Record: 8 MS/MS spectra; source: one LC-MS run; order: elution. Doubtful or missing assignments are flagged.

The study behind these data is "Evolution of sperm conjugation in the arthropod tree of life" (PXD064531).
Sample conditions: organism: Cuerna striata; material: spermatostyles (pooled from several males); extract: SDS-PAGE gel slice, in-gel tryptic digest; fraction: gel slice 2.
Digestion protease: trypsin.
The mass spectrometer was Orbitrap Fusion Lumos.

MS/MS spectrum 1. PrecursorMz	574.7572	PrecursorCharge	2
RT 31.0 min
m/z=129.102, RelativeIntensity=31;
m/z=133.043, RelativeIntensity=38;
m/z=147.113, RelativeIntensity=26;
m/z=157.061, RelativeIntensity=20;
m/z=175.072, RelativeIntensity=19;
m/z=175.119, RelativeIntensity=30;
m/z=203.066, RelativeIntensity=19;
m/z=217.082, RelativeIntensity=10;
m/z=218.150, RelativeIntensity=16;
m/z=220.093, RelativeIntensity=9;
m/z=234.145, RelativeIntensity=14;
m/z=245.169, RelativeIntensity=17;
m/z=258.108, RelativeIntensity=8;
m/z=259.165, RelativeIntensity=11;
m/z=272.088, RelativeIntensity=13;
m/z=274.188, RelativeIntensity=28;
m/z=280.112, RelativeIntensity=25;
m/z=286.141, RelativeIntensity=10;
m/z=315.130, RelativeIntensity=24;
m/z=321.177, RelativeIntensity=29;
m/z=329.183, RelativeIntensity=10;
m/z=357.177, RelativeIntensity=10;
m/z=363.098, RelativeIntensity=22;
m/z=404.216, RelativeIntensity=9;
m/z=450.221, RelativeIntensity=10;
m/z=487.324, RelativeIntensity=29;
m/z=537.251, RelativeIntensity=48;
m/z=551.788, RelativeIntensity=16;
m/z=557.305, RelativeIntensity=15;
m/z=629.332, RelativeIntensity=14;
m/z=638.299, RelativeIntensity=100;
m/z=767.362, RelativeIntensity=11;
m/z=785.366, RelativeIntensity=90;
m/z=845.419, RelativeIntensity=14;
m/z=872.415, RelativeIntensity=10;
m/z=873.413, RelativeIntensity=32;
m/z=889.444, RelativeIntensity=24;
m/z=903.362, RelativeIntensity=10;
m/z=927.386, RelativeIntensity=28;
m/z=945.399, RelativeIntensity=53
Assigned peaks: {"129.102": "y1-18", "147.113": "y1", "217.082": "b2", "404.216": "y4"}
Candidate: TDMIHM(+15.99)AGEK - 45%; TDM(+15.99)IHMAGEK - 40%

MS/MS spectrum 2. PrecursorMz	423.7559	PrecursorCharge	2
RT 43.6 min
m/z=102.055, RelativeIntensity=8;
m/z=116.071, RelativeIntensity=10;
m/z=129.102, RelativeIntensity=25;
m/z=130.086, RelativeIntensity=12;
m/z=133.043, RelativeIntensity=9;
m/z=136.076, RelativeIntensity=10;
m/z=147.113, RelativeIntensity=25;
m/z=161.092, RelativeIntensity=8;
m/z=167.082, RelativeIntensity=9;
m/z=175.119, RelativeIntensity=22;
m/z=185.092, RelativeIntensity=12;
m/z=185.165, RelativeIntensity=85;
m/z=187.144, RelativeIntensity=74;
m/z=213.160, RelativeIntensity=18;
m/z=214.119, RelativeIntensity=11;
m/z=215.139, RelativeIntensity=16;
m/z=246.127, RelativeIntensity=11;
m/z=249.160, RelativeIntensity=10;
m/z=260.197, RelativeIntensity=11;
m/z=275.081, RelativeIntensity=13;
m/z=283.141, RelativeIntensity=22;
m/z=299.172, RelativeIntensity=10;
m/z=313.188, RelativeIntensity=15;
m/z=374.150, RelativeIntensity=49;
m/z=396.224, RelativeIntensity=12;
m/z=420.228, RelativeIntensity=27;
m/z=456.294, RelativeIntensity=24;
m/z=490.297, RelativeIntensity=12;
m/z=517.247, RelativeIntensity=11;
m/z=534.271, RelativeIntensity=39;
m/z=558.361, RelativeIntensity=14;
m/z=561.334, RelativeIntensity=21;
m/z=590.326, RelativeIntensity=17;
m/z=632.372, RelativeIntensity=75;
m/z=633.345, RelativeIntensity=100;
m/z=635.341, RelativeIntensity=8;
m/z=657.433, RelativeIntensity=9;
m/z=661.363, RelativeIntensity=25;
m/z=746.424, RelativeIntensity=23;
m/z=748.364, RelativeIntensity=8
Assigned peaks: {"175.119": "y1", "187.144": "a2", "215.139": "b2", "490.297": "y4", "561.334": "y5", "632.372": "y6"}
Candidate: TLAATTLR - 99%

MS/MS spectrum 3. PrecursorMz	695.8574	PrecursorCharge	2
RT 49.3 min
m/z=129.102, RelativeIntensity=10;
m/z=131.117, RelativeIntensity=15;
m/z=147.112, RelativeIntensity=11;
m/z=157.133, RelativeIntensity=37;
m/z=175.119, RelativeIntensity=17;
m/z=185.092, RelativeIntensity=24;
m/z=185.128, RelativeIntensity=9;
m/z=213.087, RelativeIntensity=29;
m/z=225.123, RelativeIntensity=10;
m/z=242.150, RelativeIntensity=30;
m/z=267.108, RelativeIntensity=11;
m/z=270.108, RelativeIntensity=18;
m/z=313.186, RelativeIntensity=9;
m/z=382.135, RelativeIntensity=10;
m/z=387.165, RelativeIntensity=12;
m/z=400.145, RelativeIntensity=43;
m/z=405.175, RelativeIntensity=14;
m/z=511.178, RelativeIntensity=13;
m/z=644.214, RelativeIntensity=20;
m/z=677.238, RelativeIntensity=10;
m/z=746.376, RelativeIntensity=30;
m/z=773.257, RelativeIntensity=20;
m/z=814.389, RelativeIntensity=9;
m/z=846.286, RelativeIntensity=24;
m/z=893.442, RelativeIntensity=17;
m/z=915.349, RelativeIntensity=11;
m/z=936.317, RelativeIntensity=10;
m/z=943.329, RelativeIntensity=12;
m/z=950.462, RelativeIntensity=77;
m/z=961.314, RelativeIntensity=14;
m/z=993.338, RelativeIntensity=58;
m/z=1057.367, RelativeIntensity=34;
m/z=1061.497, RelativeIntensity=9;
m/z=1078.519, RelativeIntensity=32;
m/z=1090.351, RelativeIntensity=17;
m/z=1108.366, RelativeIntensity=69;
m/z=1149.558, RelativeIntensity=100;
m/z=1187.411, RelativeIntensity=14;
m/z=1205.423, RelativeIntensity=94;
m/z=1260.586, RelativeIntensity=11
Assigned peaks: {"175.119": "y1", "225.123": "b2-17", "242.150": "b2", "313.186": "b3", "746.376": "y6", "893.442": "y7", "950.462": "y8", "1061.497": "y9-17", "1078.519": "y9", "1149.558": "y10", "1260.586": "y11-17"}
Candidate: LQAQGFSQEQVR - 99%

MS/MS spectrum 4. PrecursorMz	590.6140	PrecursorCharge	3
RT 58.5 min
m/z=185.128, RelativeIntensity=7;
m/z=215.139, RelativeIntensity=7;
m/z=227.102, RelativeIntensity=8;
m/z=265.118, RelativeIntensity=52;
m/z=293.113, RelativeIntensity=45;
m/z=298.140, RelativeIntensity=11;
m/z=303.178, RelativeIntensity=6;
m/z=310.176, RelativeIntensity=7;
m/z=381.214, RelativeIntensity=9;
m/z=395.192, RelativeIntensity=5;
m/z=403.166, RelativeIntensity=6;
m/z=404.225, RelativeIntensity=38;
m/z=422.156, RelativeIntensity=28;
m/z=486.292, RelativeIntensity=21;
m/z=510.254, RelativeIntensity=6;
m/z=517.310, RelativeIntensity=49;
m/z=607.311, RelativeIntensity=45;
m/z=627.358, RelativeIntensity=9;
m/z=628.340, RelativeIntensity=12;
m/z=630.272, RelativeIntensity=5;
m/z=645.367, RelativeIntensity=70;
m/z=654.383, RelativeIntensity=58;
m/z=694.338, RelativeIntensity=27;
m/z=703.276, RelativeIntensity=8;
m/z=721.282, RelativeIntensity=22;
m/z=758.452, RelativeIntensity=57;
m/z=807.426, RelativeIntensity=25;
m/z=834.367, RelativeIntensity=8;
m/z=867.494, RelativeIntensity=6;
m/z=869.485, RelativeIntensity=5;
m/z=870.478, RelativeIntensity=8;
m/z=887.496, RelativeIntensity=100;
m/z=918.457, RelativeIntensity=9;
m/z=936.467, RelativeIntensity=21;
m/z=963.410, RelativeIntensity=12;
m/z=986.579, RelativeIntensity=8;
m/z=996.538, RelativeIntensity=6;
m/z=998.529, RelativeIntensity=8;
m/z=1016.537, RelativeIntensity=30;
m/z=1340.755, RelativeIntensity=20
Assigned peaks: {"298.140": "internal PEA", "310.176": "y2", "381.214": "y3", "403.166": "internal C(+57.02)IE", "510.254": "y4", "607.311": "y5", "694.338": "y6", "703.276": "b6-18", "721.282": "b6", "807.426": "y7", "834.367": "b7", "918.457": "y8-18", "936.467": "y8", "963.410": "b8"}
Candidate: SKEDTC(+57.02)IELSPEAYK - 99%
Probable second peptide in the scan: YEELQITAGR (2+, m/z 590.30): b2 293.113, y3 303.178, y4 404.225, b3 422.156, y5 517.310, y6 645.367, y7 758.452, y8 887.496, y9 1016.537

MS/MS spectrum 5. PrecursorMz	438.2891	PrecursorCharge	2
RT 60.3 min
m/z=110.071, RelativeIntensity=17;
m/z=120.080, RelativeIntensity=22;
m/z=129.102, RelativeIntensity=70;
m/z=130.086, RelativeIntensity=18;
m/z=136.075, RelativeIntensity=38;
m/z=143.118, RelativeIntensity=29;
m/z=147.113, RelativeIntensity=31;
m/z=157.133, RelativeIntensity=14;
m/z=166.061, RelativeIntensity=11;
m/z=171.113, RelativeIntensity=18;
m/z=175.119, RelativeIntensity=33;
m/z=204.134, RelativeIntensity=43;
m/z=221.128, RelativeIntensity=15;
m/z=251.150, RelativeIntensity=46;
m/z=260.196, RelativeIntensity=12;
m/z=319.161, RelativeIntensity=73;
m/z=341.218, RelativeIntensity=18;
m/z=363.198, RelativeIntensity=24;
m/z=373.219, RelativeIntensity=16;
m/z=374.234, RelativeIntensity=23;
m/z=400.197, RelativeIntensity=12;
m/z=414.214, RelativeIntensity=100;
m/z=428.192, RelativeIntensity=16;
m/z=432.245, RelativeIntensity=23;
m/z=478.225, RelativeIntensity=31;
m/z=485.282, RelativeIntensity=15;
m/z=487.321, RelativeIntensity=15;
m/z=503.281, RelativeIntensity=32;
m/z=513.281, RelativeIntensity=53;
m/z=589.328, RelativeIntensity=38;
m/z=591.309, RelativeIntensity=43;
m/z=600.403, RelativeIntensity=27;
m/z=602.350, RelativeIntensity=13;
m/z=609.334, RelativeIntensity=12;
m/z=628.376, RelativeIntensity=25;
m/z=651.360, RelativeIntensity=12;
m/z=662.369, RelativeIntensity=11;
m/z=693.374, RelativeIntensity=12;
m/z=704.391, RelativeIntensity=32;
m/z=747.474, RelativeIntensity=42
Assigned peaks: {"120.080": "immonium F", "129.102": "y1-18", "130.086": "y1-17", "147.113": "y1", "260.196": "y2", "374.234": "y3", "487.321": "y4", "600.403": "y5", "747.474": "y6"}
Candidate: KFLLNIK - 99%

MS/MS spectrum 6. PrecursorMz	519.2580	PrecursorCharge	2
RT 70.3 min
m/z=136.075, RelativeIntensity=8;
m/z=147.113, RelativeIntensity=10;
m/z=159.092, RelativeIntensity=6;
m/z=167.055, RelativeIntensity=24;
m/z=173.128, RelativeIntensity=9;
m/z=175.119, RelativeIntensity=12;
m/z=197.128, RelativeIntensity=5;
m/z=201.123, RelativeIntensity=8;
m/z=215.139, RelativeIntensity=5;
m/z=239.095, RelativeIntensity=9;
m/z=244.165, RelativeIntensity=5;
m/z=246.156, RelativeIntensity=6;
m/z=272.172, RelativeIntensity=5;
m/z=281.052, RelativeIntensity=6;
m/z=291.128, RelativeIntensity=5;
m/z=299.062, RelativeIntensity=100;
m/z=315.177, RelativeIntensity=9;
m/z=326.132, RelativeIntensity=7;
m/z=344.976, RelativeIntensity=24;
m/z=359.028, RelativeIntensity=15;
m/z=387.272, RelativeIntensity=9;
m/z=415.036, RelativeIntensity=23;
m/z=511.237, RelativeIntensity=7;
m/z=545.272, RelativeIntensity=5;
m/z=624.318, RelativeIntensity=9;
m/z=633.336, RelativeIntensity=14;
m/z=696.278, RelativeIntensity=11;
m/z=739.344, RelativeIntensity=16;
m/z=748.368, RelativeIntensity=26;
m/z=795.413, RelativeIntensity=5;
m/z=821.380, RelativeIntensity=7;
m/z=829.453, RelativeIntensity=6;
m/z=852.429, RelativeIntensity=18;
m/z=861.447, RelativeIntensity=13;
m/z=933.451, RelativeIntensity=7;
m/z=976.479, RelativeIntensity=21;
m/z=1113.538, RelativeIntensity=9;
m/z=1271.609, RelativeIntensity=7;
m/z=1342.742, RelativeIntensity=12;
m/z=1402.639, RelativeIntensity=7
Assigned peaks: {"147.113": "y1", "511.237": "y4", "624.318": "y5", "739.344": "y6", "852.429": "y7"}
Candidate: NALDLC(+57.02)GFK - 90%

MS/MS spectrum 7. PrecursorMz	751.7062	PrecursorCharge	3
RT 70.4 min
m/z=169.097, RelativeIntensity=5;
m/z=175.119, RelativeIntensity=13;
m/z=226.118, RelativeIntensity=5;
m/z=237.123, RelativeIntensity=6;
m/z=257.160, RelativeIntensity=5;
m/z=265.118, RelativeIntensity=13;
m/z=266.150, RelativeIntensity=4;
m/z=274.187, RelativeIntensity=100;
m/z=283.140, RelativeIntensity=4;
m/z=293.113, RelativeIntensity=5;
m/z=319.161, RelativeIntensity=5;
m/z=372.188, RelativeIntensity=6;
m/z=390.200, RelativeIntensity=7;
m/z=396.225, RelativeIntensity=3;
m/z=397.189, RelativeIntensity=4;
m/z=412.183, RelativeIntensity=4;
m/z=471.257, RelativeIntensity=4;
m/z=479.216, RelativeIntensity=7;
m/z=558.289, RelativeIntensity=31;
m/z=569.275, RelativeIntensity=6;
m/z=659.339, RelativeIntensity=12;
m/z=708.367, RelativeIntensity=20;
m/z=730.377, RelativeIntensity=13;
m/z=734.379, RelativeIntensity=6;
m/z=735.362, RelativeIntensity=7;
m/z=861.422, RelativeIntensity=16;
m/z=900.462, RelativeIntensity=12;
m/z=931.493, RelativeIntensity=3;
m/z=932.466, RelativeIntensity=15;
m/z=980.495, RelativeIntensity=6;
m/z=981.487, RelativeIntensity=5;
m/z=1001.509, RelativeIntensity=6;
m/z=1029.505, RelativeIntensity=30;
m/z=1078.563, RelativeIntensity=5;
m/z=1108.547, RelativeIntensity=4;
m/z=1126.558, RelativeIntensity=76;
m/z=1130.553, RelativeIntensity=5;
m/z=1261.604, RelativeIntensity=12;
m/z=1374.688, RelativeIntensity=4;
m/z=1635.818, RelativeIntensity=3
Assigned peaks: {"169.097": "internal PA", "226.118": "internal PQ", "266.150": "internal PPA", "283.140": "internal GPQ", "319.161": "y3", "372.188": "y4-18", "390.200": "y4", "396.225": "internal LGPQ", "397.189": "internal PPAM", "412.183": "internal PAAGD", "558.289": "y6", "569.275": "internal PPAMAT", "659.339": "y7", "730.377": "y8", "861.422": "y9", "932.466": "y10", "1029.505": "y11", "1108.547": "y12-18", "1126.558": "y12", "1374.688": "b15-18", "1635.818": "y18-64"}
Candidate: ASLGPQLGAQGM(+15.99)PPAMATPAAGDK - 60%; ASIGPQLGAQGM(+15.99)PPAMATPAAGDK - 30%

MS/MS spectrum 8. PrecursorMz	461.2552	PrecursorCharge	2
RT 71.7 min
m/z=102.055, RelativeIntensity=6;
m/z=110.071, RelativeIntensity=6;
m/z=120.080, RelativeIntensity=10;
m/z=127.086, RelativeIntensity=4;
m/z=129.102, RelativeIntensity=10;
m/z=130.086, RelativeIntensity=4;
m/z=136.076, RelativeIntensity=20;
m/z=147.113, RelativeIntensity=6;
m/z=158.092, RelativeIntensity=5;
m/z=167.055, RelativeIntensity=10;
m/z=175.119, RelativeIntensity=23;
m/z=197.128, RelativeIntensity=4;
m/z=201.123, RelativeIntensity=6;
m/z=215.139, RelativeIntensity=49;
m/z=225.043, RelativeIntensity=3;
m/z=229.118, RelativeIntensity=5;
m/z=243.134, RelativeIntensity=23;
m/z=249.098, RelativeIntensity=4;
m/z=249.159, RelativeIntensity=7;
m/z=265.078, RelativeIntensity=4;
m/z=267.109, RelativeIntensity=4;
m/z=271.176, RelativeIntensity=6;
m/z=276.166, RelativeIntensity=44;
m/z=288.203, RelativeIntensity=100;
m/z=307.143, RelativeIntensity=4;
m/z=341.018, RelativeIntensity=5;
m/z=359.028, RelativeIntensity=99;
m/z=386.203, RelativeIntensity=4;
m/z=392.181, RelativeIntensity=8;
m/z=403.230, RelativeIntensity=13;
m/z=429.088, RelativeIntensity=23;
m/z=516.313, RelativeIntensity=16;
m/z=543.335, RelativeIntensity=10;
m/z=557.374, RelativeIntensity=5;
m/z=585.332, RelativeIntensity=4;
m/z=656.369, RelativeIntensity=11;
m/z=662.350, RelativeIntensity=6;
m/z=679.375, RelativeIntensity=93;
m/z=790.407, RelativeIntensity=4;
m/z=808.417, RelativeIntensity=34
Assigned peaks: {"102.055": "immonium E", "136.076": "immonium Y", "158.092": "y1-17", "175.119": "y1", "201.123": "internal LD-28", "215.139": "a2", "229.118": "internal LD", "243.134": "b2", "271.176": "y2-17", "288.203": "y2", "386.203": "y3-17", "392.181": "internal YLD", "403.230": "y3", "516.313": "y4", "662.350": "y5-17", "679.375": "y5", "790.407": "y6-18", "808.417": "y6"}
Candidate: LEYLDLR - 99%